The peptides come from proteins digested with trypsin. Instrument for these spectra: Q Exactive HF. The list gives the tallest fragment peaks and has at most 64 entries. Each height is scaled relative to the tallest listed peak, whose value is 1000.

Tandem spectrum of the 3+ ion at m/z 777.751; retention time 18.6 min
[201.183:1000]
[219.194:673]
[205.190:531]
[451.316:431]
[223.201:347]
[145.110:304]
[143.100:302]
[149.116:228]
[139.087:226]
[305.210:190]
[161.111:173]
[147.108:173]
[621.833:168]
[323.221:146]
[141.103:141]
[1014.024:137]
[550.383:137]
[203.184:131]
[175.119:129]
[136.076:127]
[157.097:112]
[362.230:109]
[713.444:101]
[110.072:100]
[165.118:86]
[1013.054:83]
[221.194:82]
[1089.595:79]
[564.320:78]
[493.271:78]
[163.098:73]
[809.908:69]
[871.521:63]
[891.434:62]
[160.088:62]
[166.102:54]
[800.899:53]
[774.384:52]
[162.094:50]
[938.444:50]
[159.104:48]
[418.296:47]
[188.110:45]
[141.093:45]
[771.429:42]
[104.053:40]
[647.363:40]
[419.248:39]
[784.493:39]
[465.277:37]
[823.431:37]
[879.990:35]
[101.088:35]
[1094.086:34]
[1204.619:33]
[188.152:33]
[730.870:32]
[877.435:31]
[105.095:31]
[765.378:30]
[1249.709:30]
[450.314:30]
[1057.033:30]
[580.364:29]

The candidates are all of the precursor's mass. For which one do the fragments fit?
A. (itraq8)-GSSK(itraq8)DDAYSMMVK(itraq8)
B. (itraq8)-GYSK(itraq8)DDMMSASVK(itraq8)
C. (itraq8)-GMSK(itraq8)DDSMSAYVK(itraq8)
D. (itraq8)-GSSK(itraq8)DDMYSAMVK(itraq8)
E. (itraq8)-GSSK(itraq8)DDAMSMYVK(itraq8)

It's C: (itraq8)-GMSK(itraq8)DDSMSAYVK(itraq8).

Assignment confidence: 0.99
Identified fragments: 104.053: imm. M, 136.076: imm. Y, 305.210: tag ion, 362.230: b1, 451.316: y1, 465.277: a2, 493.271: b2, 550.383: y2, 564.320: b5^2, 621.833: b6^2, 713.444: y3, 730.870: b8^2, 765.378: b9-18^2, 774.384: b9^2, 784.493: y4, 800.899: b10-18^2, 809.908: b10^2, 871.521: y5, 891.434: b11^2, 1089.595: y7, 1204.619: y8